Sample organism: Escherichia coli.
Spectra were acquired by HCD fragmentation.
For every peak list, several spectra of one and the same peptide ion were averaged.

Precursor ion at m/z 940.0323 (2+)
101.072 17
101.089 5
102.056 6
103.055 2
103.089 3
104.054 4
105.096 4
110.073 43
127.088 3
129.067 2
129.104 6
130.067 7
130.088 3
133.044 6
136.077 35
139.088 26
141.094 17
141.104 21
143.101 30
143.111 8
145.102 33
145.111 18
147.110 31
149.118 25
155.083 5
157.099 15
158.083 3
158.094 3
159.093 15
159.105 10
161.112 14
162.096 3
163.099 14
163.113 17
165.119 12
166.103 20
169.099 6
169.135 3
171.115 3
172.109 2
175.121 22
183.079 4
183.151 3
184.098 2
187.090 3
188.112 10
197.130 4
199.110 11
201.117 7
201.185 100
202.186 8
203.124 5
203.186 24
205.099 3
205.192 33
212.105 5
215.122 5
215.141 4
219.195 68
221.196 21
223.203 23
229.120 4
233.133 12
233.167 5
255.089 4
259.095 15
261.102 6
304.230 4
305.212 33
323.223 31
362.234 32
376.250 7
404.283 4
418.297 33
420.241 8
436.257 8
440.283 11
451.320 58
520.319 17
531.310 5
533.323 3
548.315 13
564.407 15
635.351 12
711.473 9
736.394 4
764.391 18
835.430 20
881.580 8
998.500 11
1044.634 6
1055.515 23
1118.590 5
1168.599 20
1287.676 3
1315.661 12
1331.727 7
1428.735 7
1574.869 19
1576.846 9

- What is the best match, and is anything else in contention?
  1. [iTRAQ8plex]-GWSEAYGLFLK[iTRAQ8plex] - 99%

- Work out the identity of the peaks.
    451.320 y1
  564.407 y2
  711.473 y3
  881.580 y5
  1044.634 y6
  362.234 b1
  548.315 b2
  635.351 b3
  764.391 b4
  835.430 b5
  998.500 b6
  1055.515 b7
  1168.599 b8
  1315.661 b9
  1428.735 b10
  520.319 a2
  736.394 a4
  1287.676 a9
  102.056 immonium E
  136.077 immonium Y
  159.093 immonium W
  305.212 intact tag

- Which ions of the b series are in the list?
  b1, b2, b3, b4, b5, b6, b7, b8, b9 and b10.